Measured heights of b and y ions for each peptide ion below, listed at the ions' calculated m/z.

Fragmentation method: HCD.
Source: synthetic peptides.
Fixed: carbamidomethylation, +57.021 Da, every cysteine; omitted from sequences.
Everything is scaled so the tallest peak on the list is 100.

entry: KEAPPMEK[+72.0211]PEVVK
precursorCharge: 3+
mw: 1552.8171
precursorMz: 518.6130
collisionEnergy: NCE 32
mz: [571.3450, 173.1284, 426.2347, 147.1128, 329.1819, 286.1761, 900.5037, 771.4611, 262.1474, 654.3279, 246.1812, 213.6210, 386.2342, 783.3705, 258.1448, 523.2875, 345.2496, 613.3285, 605.2946, 564.8021, 492.2469, 983.4866, 648.8470, 1128.5969, 713.3683, 392.1889, 450.7555, 1031.5442]
int: [100, 93, 80, 40, 30, 29, 27, 26, 23, 21, 20, 19, 15, 11, 11, 10, 10, 8, 8, 5, 5, 3, 2, 2, 1, 1, 1, 1]
annotation: ["y5", "y3++", "b4", "y1", "b3", "y5++", "y7", "y6", "b5++", "b6", "y2", "b4++", "y6++", "b7", "b2", "b5", "y3", "y10++", "b10++", "y9++", "b8++", "b8", "y11++", "y9", "y12++", "b7++", "y7++", "y8"]

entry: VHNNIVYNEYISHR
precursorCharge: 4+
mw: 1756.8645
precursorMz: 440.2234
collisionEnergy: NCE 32
mz: [175.1190, 465.2205, 541.2567, 578.3045, 590.7909, 399.2099, 512.2939, 675.3573, 237.1346, 542.2645, 918.4428, 312.1779, 459.7250, 351.1775, 804.3999, 338.1823, 1081.5061, 402.7036, 704.3544]
int: [100, 95, 67, 60, 56, 53, 51, 51, 45, 44, 31, 30, 28, 21, 19, 10, 8, 5, 2]
annotation: ["y1", "b4", "y8++", "b5", "y9++", "y3", "y4", "y5", "b2", "b9++", "y7", "y2", "y7++", "b3", "y6", "y5++", "y8", "y6++", "y11++"]

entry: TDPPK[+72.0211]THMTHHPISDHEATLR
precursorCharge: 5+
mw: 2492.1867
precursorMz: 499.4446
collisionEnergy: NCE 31
mz: [569.7962, 217.0819, 460.2878, 589.3304, 380.1999, 727.3604, 175.1190, 928.4483, 464.7278, 389.2507, 425.8862, 363.6983, 638.3256, 628.3041, 521.2698, 548.9352, 1138.5851, 421.2118, 706.8551, 726.3893, 471.5725, 505.2551, 288.2030, 695.0095, 822.8992, 941.9525, 757.3790, 295.1689, 1218.5571, 594.6215, 841.4163, 1041.5323, 849.4101]
int: [100, 68, 54, 42, 37, 31, 19, 18, 17, 14, 14, 12, 12, 11, 10, 9, 9, 8, 7, 7, 6, 6, 6, 4, 4, 4, 3, 2, 2, 1, 1, 1, 1]
annotation: ["y10++", "b2", "y4", "y5", "y10+++", "y18+++", "y1", "y8", "y8++", "y3", "y11+++", "y6++", "y11++", "y16+++", "y9++", "y14+++", "y10", "y7++", "y12++", "y6", "y12+++", "y13+++", "y2", "y17+++", "y14++", "y16++", "y13++", "y5++", "b10", "y15+++", "y7", "y9", "b7"]

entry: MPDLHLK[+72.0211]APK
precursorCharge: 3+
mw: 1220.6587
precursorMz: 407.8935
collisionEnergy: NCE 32
mz: [545.8164, 244.1656, 628.4028, 439.7766, 497.2900, 515.3188, 383.2345, 315.2027, 765.4617, 147.1128, 993.5728, 878.5458, 454.2390, 344.1275, 707.3545, 297.6389, 229.1005, 594.2704, 314.7050, 907.4706, 978.5077, 489.7575]
int: [100, 42, 27, 26, 23, 20, 18, 18, 17, 15, 7, 4, 2, 1, 1, 1, 1, 1, 1, 1, 1, 1]
annotation: ["y9++", "y2", "y5", "y7++", "y8++", "y4", "y6++", "y3", "y6", "y1", "y8", "y7", "b7++", "b3", "b6", "b5++", "b2", "b5", "y5++", "b7", "b8", "b8++"]

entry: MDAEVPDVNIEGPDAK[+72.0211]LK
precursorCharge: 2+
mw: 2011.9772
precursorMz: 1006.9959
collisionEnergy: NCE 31
mz: [1467.7689, 447.1544, 318.1118, 800.4512, 546.2228, 929.4938, 247.0747, 734.3881, 1156.6208, 783.9223, 743.4298, 1042.5779, 531.3501, 147.1128, 1255.6892, 857.3710, 758.3026, 260.1969, 1566.8374, 460.3130, 643.2756, 1370.7162, 646.3770, 1695.8800, 1213.5405, 1866.8790, 971.4139, 1084.4979, 848.4436]
int: [100, 60, 26, 22, 22, 19, 18, 16, 15, 13, 11, 9, 8, 7, 7, 6, 5, 4, 4, 4, 3, 3, 1, 1, 1, 1, 1, 1, 1]
annotation: ["y13", "b4", "b3", "y7", "b5", "y8", "b2", "y13++", "y10", "y14++", "y6", "y9", "y4", "y1", "y11", "b8", "b7", "y2", "y14", "y3", "b6", "y12", "y5", "y15", "b11", "b17", "b9", "b10", "y15++"]

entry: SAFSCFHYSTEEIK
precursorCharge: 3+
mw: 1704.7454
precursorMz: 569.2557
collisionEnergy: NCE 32
mz: [159.0764, 147.1128, 700.8112, 774.3454, 869.4251, 260.1969, 1006.4840, 577.2798, 657.2952, 306.1448, 503.7456, 706.3618, 1153.5524, 1313.5830, 1000.3982, 544.2188, 700.2759]
int: [100, 96, 57, 56, 38, 36, 35, 29, 21, 21, 14, 13, 12, 4, 2, 2, 1]
annotation: ["b2", "y1", "y11++", "y12++", "y7", "y2", "y8", "y9++", "y10++", "b3", "y8++", "y6", "y9", "y10", "b8", "b9++", "b6"]

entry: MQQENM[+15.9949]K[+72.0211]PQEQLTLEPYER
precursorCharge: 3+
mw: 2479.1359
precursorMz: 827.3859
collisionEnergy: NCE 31
mz: [564.2776, 907.4520, 1020.5360, 806.4043, 978.4019, 693.3203, 260.1064, 175.1190, 1148.5946, 517.2075, 778.2858, 1277.6372, 703.3515, 751.8779, 388.1649, 489.7046, 631.2504, 467.2249, 1502.7485, 454.2296, 304.1616, 602.2603, 1332.5559, 787.3529, 538.2310, 639.3223, 925.4537, 1203.5133, 894.4188, 234.1161, 1111.0258, 1046.9965, 1153.5194]
int: [100, 68, 61, 45, 33, 32, 28, 26, 21, 15, 14, 9, 9, 8, 8, 6, 6, 6, 5, 3, 3, 2, 2, 1, 1, 1, 1, 1, 1, 1, 1, 1, 1]
annotation: ["y4", "y7", "y8", "y6", "b7", "y5", "b2", "y1", "y9", "b4", "b6", "y10", "y11++", "y12++", "b3", "b7++", "b5", "y3", "y12", "y7++", "y2", "b9++", "b10", "b12++", "b8++", "y10++", "y14++", "b9", "b14++", "y3++", "y17++", "y16++", "b18++"]

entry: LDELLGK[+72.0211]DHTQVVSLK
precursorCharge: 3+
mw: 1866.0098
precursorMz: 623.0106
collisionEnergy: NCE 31
mz: [642.3513, 698.8934, 229.1183, 358.1609, 877.4702, 147.1128, 755.4354, 347.2289, 613.8406, 774.4720, 819.9567, 471.2449, 260.1969, 1026.5579, 911.5309, 1283.6954, 446.2973, 673.4243, 513.7825, 804.4174, 860.9594, 1226.6740, 711.3672, 584.3290, 545.3657, 1396.7794, 456.2691, 661.8329]
int: [100, 95, 77, 59, 53, 48, 41, 34, 28, 27, 22, 17, 16, 15, 13, 12, 10, 8, 7, 6, 6, 4, 3, 3, 2, 2, 2, 2]
annotation: ["y11++", "y12++", "b2", "b3", "y15++", "y1", "y13++", "y3", "y10++", "y7", "y14++", "b4", "y2", "y9", "y8", "y11", "y4", "y6", "y9++", "b14++", "b15++", "y10", "b12++", "b5", "y5", "y12", "y8++", "b11++"]

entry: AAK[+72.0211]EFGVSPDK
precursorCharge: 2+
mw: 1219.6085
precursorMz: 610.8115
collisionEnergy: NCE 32
mz: [878.4254, 359.1925, 446.2245, 343.1976, 147.1128, 749.3828, 602.3144, 262.1397, 1078.5415, 539.7744, 143.0815, 545.2930, 862.4305, 676.3301, 619.3086, 537.7587, 1149.5786, 775.3985, 480.2453]
int: [100, 99, 88, 85, 73, 63, 60, 50, 32, 30, 22, 13, 6, 6, 4, 2, 2, 1, 1]
annotation: ["y8", "y3", "y4", "b3", "y1", "y7", "y6", "y2", "y9", "y9++", "b2", "y5", "b8", "b6", "b5", "b10++", "y10", "b7", "b9++"]

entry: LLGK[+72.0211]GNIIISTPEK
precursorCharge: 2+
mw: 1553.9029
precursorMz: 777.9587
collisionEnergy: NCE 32
mz: [373.2082, 1071.6045, 1328.7421, 227.1754, 561.2878, 674.3719, 787.4560, 147.1128, 474.2558, 1014.5830, 284.1969, 768.4614, 655.3774, 900.5400, 484.3130, 276.1554, 881.5455, 1271.7206, 636.3639, 541.3344, 994.6295, 1441.8260, 507.7951, 664.8746, 1081.6616, 721.4167, 441.2764, 394.2316, 640.3846]
int: [100, 61, 61, 57, 55, 53, 43, 30, 30, 23, 19, 18, 17, 17, 13, 12, 10, 9, 8, 5, 3, 2, 1, 1, 1, 1, 1, 1, 1]
annotation: ["y3", "y10", "y12", "b2", "y5", "y6", "y7", "y1", "y4", "y9", "b3", "b7", "b6", "y8", "b4", "y2", "b8", "y11", "y11++", "b5", "b9", "y13", "y9++", "y12++", "b10", "y13++", "b8++", "y7++", "b12++"]

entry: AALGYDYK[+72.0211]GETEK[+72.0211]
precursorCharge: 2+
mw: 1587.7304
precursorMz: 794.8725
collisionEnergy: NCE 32
mz: [635.2883, 449.2242, 1333.5795, 1113.4946, 143.0815, 998.4677, 835.4044, 1276.5580, 313.1870, 256.1656, 348.1765, 219.1339, 578.2668, 1446.6635, 723.8354, 476.2504, 506.2427, 418.2058, 638.7826, 1140.5208, 557.2510]
int: [100, 80, 77, 63, 60, 39, 35, 23, 22, 19, 18, 17, 9, 9, 8, 7, 5, 3, 3, 2, 2]
annotation: ["y5", "y3", "y10", "y8", "b2", "y7", "y6", "y9", "b4", "b3", "y2", "y1", "y4", "y11", "y11++", "b5", "b9++", "y6++", "y9++", "b10", "y8++"]

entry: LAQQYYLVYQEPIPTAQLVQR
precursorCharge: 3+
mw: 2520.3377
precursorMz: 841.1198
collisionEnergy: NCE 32
mz: [912.5261, 456.7667, 1122.6630, 979.5247, 714.4257, 815.4734, 767.3723, 880.4564, 402.2459, 604.3090, 175.1190, 1251.7056, 441.2456, 1025.6102, 303.1775, 185.1284, 643.3886, 313.1870, 515.3300, 626.3564, 1379.7642, 1399.6892, 1142.5880, 513.3087, 1270.6466, 1204.6340, 561.8351, 1542.8275, 877.9936]
int: [100, 38, 35, 16, 12, 10, 8, 8, 7, 6, 5, 5, 5, 4, 4, 4, 4, 4, 4, 3, 2, 1, 1, 1, 1, 1, 1, 1, 1]
annotation: ["y8", "y8++", "y10", "b8", "y6", "y7", "b6", "b7", "y3", "b5", "y1", "y11", "b4", "y9", "y2", "b2", "y5", "b3", "y4", "y11++", "y12", "b11", "b9", "y9++", "b10", "y20++", "y10++", "y13", "y15++"]

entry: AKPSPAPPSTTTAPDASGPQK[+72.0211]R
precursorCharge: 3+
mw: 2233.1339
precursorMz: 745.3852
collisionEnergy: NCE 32
mz: [1027.5167, 329.1876, 514.2620, 744.3999, 657.3679, 815.4370, 600.3464, 710.3594, 930.4603, 930.4639, 200.1394, 175.1190, 1207.6317, 745.8779, 1098.5538, 552.3140, 1136.5946, 1199.6014, 841.9208, 701.3521, 568.8010, 375.2350, 549.7805, 604.3195, 481.2769, 789.3939, 1018.0082, 1035.5470, 373.7134, 300.6768, 969.4818, 325.1870, 934.4993, 925.9658, 649.3668, 1030.5184]
int: [100, 37, 36, 34, 32, 31, 30, 28, 18, 18, 17, 15, 15, 15, 12, 10, 7, 6, 5, 5, 5, 5, 5, 4, 4, 4, 3, 3, 3, 3, 2, 2, 2, 1, 1, 1]
annotation: ["y9", "y5++", "y9++", "y6", "y5", "y7", "y4", "b15++", "b20++", "y8", "b2", "y1", "b13", "b16++", "y10", "b6", "b12", "y11", "y16++", "y13++", "b12++", "y2", "y10++", "b13++", "b5", "b17++", "y20++", "b11", "b8++", "y4++", "y19++", "b7++", "b10", "y18++", "b7", "b21++"]

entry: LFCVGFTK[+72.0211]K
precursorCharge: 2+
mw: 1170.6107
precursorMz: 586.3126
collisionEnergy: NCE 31
mz: [652.3665, 751.4349, 261.1598, 448.2766, 347.2289, 595.3450, 147.1128, 376.2211, 298.1761, 326.6869]
int: [100, 47, 44, 34, 29, 18, 18, 2, 1, 1]
annotation: ["y5", "y6", "b2", "y3", "y2", "y4", "y1", "y6++", "y4++", "y5++"]